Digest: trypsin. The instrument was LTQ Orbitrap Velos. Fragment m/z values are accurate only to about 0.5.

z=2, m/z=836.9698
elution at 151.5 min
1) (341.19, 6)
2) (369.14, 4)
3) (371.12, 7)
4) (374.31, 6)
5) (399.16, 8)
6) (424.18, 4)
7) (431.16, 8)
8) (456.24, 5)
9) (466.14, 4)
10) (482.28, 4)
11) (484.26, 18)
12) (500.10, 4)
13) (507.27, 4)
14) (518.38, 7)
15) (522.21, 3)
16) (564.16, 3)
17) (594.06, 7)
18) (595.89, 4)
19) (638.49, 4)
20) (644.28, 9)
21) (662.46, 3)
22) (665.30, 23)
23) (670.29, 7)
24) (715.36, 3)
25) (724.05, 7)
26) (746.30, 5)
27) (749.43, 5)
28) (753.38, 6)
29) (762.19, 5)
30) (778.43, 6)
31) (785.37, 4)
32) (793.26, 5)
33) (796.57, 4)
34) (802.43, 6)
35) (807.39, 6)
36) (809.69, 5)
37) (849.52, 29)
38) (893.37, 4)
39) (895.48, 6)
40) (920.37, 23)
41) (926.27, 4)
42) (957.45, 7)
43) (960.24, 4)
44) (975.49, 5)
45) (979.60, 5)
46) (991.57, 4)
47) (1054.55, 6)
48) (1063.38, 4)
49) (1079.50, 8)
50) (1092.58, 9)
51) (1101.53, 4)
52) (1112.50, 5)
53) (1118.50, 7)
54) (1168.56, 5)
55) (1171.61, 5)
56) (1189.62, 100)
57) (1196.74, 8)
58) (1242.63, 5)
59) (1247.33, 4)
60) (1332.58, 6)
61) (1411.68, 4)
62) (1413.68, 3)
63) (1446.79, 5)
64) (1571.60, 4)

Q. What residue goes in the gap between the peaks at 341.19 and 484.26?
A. The difference is 143.07, which corresponds to glutamate (E) with methylation, residue mass 143.06.

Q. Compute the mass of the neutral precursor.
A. 1671.925 Da, i.e. (m/z − 1.00728) × 2.

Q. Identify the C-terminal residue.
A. Lysine (K)

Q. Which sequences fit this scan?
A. IINE[Methyl]PTAAAIAYGLNK
Estimated confidence: highly likely

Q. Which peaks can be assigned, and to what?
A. b3 (341.19); y3 (374.31); y4 (431.16); a4 (456.24); b4-18 (466.14); b4 (484.26); y6 or b6-17 (665.30); b7 (753.38); y7 (778.43); b8-17 (807.39); y8 (849.52); b9 (895.48); y9 (920.37); b11 (1079.50); y11 (1092.58); y12-18 (1171.61); y12 (1189.62); b12 (1242.63); y14 (1446.79)

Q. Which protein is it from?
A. Glucose-regulated protein 78, putative (LDBPK_281310, A0A3S7X1F5), residues 204 to 219 (not unique: other genes encoding it, 2).